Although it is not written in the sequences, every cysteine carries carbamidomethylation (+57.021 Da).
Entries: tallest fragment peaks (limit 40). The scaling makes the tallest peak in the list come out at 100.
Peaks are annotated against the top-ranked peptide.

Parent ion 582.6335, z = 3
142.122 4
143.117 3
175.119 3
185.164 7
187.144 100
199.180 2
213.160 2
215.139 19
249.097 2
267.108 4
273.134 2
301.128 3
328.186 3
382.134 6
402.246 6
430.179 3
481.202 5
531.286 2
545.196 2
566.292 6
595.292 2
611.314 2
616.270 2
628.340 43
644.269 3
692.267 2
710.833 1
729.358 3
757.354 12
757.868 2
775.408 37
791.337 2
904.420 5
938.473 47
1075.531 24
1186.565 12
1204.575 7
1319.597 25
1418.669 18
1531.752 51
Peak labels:
  175.119 y1 +R
  402.246 y3 +IN
  531.286 y4 +E
  628.340 y5 +P
  775.408 y6 +F
  938.473 y7 +Y
  1075.531 y8 +H
  1204.575 y9 +E
  1319.597 y10 +D
  1418.669 y11 +V
  1531.752 y12 +I
  215.139 b2 +TI
  611.314 y5-NH3
  1186.565 y9-H2O
  757.868 y12-NH3²⁺
  187.144 a2
  185.164 internal IV-CO
  213.160 internal IV
  249.097 internal EH-H2O
  267.108 internal EH
  273.134 internal HY-CO
  301.128 internal HY
  328.186 internal IVD
  382.134 internal DEH
  481.202 internal VDEH
  545.196 internal DEHY
Peptide: TIIVDEHYFPEINR
Confidence in the match: 99%
Molecular formula: C80H120N20O24
Calculated monoisotopic mass: 1744.8784 Da
Bond coverage: 11 of 13
Measured neutral mass: 1744.879 Da
Order not fixed by the main ion series: T1-I2, I12-N13

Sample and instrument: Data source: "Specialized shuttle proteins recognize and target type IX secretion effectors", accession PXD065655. In terms of species, the sample is from Flavobacterium johnsoniae. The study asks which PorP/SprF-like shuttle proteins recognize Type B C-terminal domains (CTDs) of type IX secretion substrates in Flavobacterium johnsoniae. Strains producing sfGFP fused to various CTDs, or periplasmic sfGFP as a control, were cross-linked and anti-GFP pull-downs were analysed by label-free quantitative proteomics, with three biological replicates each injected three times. Sample conditions: strain: CJ1827 (streptomycin-resistant derivative of ATCC 17061); material: cell lysate; medium: Casitone Yeast Extract (CYE); extract: anti-GFP co-immunoprecipitation after DSSO cross-linking. The proteins were cleaved with trypsin. Instrument: Q Exactive Plus. Fragment peaks have been charge-reduced to 1+ wherever their charge could be determined.